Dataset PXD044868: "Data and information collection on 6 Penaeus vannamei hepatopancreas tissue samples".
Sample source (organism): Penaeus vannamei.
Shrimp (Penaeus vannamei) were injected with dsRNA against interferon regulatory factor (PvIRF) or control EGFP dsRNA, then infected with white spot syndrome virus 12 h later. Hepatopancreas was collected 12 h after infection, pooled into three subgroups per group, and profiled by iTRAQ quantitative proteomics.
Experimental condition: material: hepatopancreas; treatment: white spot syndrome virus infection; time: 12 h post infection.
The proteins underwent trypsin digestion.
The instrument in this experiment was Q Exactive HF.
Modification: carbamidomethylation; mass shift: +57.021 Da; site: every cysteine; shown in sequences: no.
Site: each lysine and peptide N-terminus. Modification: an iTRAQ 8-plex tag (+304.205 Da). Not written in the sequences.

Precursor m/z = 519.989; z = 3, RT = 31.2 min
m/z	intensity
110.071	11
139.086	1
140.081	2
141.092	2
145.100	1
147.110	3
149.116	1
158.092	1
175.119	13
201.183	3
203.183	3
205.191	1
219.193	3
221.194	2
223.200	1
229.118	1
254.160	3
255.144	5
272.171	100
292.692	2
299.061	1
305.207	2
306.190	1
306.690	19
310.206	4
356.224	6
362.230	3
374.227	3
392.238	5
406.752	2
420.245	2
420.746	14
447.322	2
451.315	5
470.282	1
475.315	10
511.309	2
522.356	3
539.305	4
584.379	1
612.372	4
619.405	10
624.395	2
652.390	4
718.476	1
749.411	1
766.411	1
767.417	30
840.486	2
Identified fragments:
451.32 y1
522.36 y2
619.41 y3
310.21 y3^2
718.48 y4
362.23 b1
475.32 b2
612.37 b3
306.69 b3^2
356.22 b4^2
840.49 b5
420.75 b5^2
470.28 b6^2
447.32 a2
584.38 a3
110.07 imm(H)
What it could be:
- GIHVEVPAK, 99%
Matched intensity: 32%
Bond coverage: 8 of 8
From protein: Electron transfer flavoprotein subunit beta (C7M84_007743, A0A3R7R0B0)
Location: 85-93
Precursor neutral mass: 1556.945 Da
Order not fixed by the main ion series: none